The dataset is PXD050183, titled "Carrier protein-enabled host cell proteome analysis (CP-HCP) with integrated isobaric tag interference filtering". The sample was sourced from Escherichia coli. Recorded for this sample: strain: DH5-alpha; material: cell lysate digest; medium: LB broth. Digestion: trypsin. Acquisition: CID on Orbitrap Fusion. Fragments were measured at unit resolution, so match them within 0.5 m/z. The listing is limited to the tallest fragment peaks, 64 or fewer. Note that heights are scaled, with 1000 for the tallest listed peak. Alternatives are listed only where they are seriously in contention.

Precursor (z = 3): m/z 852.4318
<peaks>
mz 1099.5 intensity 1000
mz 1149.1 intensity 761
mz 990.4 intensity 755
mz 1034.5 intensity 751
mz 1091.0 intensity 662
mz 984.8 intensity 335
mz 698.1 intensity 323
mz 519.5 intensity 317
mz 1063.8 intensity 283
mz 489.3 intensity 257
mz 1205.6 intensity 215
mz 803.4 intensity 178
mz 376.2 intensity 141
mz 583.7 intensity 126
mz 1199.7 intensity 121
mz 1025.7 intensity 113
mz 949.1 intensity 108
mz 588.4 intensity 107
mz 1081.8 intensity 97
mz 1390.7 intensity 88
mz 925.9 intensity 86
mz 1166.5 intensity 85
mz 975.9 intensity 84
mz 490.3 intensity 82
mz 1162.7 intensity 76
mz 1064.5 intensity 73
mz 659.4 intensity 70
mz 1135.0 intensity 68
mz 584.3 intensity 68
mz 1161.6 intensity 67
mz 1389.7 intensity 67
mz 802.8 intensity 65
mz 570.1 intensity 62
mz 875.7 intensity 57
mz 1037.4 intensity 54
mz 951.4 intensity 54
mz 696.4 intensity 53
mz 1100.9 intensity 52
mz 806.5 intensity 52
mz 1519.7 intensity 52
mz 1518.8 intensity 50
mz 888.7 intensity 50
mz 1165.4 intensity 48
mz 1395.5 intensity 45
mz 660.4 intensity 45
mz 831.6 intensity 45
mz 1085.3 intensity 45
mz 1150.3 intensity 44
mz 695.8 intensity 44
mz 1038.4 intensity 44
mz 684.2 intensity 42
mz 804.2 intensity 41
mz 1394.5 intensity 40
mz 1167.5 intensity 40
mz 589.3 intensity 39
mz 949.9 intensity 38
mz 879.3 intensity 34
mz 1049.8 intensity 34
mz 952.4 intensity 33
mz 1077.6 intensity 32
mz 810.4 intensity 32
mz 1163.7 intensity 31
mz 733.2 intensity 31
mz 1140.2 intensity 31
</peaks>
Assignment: EMFREDEPMPLTSGEFAVLK[TMT6plex] (0.85)
Modified residues: a TMT 6/10/11-plex tag on K20
Backbone bonds with an ion: 6 of 19
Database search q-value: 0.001
Measured neutral mass: 2554.274 Da
Labelled peaks: 376.2 -> y1; 489.3 -> y2; 588.4 -> y3; 659.4 -> y4; 806.5 -> y5; 1390.7 -> y11; 695.8 -> y11^2; 1165.4 -> b9; 583.7 -> b9^2; 949.1 -> b16^2; 984.8 -> b17^2; 1091.0 -> b19^2; 1162.7 -> y9-18; 1081.8 -> b19-18^2 or b19-17^2; 490.3 -> y2 iso1; 589.3 -> y3 iso1; 1163.7 -> y9-18 iso1